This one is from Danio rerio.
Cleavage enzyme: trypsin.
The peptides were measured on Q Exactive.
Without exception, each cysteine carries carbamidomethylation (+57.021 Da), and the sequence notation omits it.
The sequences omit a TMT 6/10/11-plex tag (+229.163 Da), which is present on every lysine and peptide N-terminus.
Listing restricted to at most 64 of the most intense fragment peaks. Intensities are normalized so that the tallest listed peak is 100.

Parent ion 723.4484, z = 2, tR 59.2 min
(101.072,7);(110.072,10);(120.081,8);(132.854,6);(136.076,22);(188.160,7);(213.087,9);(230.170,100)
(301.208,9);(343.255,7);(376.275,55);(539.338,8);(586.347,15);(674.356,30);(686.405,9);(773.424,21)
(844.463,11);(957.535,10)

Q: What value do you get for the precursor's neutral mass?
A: 1444.882 Da = 2 × (m/z − 1.00728).

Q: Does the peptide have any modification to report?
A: No modification to report.

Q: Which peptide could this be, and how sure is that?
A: LESDVALLK, probability 0.99

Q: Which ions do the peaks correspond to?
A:
376.275  y1
343.255  b1
674.356  b4
773.424  b5
844.463  b6
957.535  b7
230.170  cleaved tag

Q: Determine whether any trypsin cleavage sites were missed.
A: No missed sites.